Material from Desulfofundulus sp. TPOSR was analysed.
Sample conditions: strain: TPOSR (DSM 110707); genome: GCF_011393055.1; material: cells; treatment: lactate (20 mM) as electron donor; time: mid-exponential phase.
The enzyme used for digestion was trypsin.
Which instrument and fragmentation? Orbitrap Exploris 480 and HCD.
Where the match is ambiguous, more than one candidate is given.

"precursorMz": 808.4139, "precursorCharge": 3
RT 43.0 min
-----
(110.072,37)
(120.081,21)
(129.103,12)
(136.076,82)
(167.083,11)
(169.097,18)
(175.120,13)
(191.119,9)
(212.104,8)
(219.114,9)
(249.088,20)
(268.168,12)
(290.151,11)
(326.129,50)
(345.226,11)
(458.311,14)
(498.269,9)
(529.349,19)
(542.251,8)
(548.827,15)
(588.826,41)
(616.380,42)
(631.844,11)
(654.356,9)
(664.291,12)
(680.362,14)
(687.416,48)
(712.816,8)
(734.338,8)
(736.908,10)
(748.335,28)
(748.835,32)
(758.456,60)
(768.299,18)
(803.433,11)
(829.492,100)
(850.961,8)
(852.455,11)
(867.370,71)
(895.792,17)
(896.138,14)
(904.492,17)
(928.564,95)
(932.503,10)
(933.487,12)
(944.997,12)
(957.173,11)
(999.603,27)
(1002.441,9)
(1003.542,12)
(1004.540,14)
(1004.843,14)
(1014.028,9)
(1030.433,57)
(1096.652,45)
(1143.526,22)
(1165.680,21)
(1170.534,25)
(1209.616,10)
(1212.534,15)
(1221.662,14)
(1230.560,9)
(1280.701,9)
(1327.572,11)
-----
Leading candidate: MGHPESEVYLSN[Ammonia-loss]PAVAAASAILGR
Confidence in the match: very likely, 90%
Alternatives: none found
Calculated mass: 2422.1951 Da; Explained intensity: 73%; Backbone bonds with an ion: 17 of 23; Precursor neutral mass: 2422.220 Da
Labelled peaks:
m/z 110.072: imm H
m/z 136.076: imm Y
m/z 169.097: internal PA
m/z 175.120: y1+
m/z 268.168: internal PAV
m/z 326.129: b3+
m/z 345.226: y3+
m/z 458.311: y4+
m/z 529.349: y5+
m/z 542.251: internal PESEV
m/z 548.827: y12++
m/z 588.826: y13-NH3++
m/z 616.380: y6+
m/z 631.844: y14-H2O++
m/z 664.291: b12++
m/z 687.416: y7+
m/z 712.816: b13++
m/z 748.335: b14++
m/z 748.835: b14++ 13C
m/z 758.456: y8+
m/z 768.299: b7+
m/z 829.492: y9+
m/z 867.370: b8+
m/z 928.564: y10+
m/z 999.603: y11+
m/z 1002.441: a9+
m/z 1030.433: b9+
m/z 1096.652: y12+
m/z 1143.526: b10+
m/z 1212.534: b11-H2O+
m/z 1230.560: b11+
m/z 1280.701: y14+
m/z 1327.572: b12+